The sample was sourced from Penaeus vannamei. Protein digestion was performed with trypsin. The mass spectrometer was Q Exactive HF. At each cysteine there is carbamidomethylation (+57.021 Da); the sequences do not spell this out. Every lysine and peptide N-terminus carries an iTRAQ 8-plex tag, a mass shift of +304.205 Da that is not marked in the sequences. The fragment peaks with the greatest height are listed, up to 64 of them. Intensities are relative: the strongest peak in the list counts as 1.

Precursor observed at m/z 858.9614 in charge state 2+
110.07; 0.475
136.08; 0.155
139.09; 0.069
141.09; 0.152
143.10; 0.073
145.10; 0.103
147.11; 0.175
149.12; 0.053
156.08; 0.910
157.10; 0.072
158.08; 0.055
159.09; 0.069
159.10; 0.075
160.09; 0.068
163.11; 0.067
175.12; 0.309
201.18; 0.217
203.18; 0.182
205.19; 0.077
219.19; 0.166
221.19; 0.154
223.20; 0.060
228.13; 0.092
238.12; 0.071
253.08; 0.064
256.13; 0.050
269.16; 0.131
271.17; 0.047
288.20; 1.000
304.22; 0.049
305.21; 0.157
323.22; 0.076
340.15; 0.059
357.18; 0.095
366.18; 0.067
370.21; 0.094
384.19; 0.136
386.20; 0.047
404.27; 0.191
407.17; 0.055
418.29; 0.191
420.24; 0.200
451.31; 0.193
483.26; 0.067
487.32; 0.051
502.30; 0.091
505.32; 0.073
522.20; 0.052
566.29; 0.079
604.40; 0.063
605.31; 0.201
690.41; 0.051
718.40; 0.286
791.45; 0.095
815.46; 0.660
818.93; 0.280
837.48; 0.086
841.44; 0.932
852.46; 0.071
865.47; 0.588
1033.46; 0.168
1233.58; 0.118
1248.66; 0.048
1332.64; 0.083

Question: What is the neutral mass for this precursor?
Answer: By the relation M = (m/z − 1.00728) × 2, M is 1715.908 Da.

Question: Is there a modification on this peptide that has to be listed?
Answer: No, nothing to report.

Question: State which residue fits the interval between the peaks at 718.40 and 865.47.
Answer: Spacing 147.07 -> phenylalanine (F), residue mass 147.07.

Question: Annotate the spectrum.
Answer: y1 = 156.08; b5 = 865.47; imm(H) = 110.07; b4 = 718.40; b3 = 605.31; b1 = 420.24; internal-PGTQ = 384.19; y2 = 269.16; y3 = 370.21; a5 = 837.48; y8 = 852.46; internal-PGT-H2O = 238.12; a4 = 690.41; internal-PGT = 256.13; b9 = 1248.66; internal-GTQV = 386.20

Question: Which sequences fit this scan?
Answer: DGQLFPGTQVTIH
Reliability: very high, 99%

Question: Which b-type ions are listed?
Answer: b1, b3, b4, b5 and b9.

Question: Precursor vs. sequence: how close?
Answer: The expected m/z is 858.9647, making the error -3.9 ppm.